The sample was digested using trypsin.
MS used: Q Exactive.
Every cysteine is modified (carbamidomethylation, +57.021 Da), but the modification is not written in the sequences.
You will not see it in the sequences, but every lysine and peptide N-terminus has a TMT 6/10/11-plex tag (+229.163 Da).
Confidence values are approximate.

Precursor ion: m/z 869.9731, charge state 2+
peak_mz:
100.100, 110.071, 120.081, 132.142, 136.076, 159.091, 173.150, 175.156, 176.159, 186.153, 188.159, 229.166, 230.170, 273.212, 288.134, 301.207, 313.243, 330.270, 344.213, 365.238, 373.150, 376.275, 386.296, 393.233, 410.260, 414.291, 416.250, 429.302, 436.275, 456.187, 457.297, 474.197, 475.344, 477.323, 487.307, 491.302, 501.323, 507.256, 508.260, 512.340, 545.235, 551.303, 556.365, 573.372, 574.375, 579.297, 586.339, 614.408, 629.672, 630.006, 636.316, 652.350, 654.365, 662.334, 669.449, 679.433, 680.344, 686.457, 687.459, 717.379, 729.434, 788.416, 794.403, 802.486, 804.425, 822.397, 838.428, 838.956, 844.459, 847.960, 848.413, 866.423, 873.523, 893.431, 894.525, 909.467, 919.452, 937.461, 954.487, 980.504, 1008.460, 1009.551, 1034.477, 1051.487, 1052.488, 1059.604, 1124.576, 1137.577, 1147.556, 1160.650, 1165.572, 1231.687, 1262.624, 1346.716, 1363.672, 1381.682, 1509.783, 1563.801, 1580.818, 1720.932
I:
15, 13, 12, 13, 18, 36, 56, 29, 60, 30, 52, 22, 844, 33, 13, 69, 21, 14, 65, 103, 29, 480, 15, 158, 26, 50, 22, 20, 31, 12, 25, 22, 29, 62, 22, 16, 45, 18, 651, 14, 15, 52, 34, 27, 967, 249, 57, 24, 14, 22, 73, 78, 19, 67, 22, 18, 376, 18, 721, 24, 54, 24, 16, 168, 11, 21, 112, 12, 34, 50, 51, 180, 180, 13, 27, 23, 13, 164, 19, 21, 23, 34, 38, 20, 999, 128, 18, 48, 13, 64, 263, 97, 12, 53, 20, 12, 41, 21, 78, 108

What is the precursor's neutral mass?
The neutral mass is 1737.932 Da, from (m/z − 1.00728) × 2.

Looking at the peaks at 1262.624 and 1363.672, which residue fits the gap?
gap=101.048; residue=threonine (T); residue mass=101.048

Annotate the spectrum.
376.28  y1 +K
477.32  y2 +T
574.38  y3 +P
687.46  y4 +L
802.49  y5 +D
873.52  y6 +A
1059.60  y7 +W
1160.65  y8 +T
1231.69  y9 +A
1346.72  y10 +D
393.23  b1 +Y
508.26  b2 +D
579.30  b3 +A
680.34  b4 +T
866.42  b5 +W
937.46  b6 +A
1052.49  b7 +D
1165.57  b8 +L
1262.62  b9 +P
1363.67  b10 +T
556.37  y3-H2O
669.45  y4-H2O
662.33  b4-H2O
848.41  b5-H2O
919.45  b6-H2O
1034.48  b7-H2O
1147.56  b8-H2O
365.24  a1
551.30  a3
652.35  a4
838.43  a5
909.47  a6
1137.58  a8
288.13  int TW
373.15  int WAD
474.20  int DATW
136.08  immonium Y
159.09  immonium W
230.17  whole tag

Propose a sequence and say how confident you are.
YDATWADLPTK
Chance of being right: 99%

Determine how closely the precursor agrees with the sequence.
Theoretical m/z = 869.9744, thus error = -1.5 ppm.

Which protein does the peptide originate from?
Probable cysteine desulfurase (csd, P63518), residues 265 to 275.

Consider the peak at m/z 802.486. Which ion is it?
m/z 802.486 = y5; the last 5 residues (DLPTK), charge 1+.

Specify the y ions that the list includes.
y1, y2, y3, y4, y5, y6, y7, y8, y9 and y10.